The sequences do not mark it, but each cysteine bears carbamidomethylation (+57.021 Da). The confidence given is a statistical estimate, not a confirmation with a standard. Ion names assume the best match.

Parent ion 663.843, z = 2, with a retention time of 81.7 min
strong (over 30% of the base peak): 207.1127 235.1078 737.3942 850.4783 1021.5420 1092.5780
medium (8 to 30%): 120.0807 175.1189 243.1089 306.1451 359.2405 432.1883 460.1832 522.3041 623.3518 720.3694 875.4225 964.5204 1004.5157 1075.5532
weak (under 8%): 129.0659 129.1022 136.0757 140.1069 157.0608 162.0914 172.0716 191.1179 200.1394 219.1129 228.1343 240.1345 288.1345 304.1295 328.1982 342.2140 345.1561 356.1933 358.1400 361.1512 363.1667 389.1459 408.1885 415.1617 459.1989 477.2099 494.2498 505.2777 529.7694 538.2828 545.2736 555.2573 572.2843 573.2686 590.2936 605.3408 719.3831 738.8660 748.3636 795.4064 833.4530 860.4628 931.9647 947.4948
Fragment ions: 175.1189: y1; 359.2405: y2; 522.3041: y3; 623.3518: y4; 737.3942: y5; 850.4783: y6; 964.5204: y7; 1021.5420: y8; 1092.5780: y9; 235.1078: b2; 306.1451: b3; 363.1667: b4; 477.2099: b5; 590.2936: b6; 342.2140: y2-17; 505.2777: y3-17; 605.3408: y4-18; 719.3831: y5-18; 720.3694: y5-17; 833.4530: y6-17; 947.4948: y7-17; 1004.5157: y8-17; 1075.5532: y9-17; 538.2828: y9-17(2+); 288.1345: b3-18; 345.1561: b4-18; 459.1989: b5-18; 460.1832: b5-17; 572.2843: b6-18; 573.2686: b6-17; 207.1127: a2; 129.0659: int. AG; 172.0716: int. GN; 191.1179: int. FA-28; 200.1394: int. NL-28; 219.1129: int. FA; 228.1343: int. NL; 243.1089: int. AGN; 356.1933: int. AGNL; 120.0807: Imm-F; 136.0757: Imm-Y
Top hit: SFAGNLNTYK(+56.03)R (90%)
Modifications: propionylation on K10; Elemental formula: C59H91N17O18; Share of listed intensity explained: 88%; Cleavages seen: 9 of 10; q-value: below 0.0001; Protein match: ATP-dependent 6-phosphofructokinase, platelet type (PFKP, Q01813); Location: 386-396; Organism: Homo sapiens; Observed mass: 1325.671 Da; Order not fixed by the main ion series: S1-F2

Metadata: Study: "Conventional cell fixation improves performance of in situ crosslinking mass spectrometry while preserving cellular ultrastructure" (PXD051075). Species listed for the study: Escherichia coli and Homo sapiens. Experimental condition: strain: A549; material: cells; treatment: no fixation; dose: 1 mM labeling reagent; time: 30 min labeling; medium: Ham's F-12K with 10% FBS. Proteins were proteolysed with trypsin. Acquired on Orbitrap Eclipse with HCD.